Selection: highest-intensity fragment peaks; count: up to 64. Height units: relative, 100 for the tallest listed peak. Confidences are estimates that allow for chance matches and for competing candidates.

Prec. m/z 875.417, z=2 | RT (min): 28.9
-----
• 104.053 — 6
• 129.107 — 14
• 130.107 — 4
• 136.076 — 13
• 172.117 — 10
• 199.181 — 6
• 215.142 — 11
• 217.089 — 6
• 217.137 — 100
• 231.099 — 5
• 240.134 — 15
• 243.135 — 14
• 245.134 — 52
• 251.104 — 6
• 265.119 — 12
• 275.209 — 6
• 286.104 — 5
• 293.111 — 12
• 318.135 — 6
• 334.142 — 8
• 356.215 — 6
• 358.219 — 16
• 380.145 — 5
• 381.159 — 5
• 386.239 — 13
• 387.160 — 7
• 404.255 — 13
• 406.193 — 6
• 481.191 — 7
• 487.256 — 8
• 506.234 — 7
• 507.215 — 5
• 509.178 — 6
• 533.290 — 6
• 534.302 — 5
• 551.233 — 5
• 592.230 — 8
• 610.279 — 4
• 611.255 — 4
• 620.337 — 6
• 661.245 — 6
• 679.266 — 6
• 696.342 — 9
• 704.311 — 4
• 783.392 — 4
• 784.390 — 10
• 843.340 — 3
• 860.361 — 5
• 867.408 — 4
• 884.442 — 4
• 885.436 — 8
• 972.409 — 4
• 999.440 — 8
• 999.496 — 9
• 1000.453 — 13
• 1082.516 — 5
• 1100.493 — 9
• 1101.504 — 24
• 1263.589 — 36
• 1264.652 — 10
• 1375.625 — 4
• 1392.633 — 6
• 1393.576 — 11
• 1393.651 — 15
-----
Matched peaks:
217.137  a2
245.134  b2
1263.589  y10
358.219  b3
243.135  internal-LE
136.076  immonium Y
386.239  y3-H2O
404.255  y3
265.119  internal-YT
215.142  internal-LE-CO
1100.493  y9
487.256  b4
251.104  internal-SY
275.209  y2
1392.633  y11
104.053  immonium M
533.290  y4
380.145  internal-YTD
1082.516  y9-H2O
1375.625  y11-NH3
783.392  y6
867.408  y7-NH3
884.442  y7
First choice: MLLEYTDTSYEEKK (confidence 99%)
PTMs: none
Chemical formula: C77H120N16O28S
Calculated monoisotopic mass: 1748.8179 Da
Matched intensity: 53%
Cleavages seen: 9 of 13

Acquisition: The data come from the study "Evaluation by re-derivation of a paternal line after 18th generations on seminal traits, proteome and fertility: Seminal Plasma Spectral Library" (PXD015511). Sample origin: Oryctolagus cuniculus. Sample details: strain: paternal line R; material: seminal plasma; extract: 1D SDS-PAGE gel slices, in-gel trypsin digest. The proteins underwent trypsin digestion. Acquisition was done on TripleTOF 5600.